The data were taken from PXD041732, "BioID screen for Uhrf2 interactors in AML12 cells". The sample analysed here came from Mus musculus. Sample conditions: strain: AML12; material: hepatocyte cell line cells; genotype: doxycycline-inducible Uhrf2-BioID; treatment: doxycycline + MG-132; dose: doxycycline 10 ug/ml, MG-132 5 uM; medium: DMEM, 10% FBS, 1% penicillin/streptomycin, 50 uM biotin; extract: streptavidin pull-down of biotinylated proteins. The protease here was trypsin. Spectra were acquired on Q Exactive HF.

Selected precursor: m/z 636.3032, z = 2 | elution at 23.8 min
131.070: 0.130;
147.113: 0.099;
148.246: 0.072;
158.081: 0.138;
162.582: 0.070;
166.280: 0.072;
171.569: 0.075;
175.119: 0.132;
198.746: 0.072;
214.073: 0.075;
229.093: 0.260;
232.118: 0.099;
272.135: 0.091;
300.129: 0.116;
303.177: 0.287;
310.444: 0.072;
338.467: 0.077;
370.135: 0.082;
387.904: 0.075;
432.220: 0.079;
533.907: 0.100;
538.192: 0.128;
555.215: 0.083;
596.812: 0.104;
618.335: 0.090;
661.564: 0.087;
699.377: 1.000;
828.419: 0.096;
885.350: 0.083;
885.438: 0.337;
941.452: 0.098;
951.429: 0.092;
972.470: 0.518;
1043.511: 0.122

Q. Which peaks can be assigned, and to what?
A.
175.119	y1
303.177	y2
432.220	y3
699.377	y6
828.419	y7
885.438	y8
972.470	y9
1043.511	y10
229.093	b3
300.129	b4
370.135	b5-NH3
555.215	b7-H2O
272.135	a4

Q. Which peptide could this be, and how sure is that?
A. GGNASGEPGLEQR (prob. 99%)

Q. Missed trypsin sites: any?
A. No.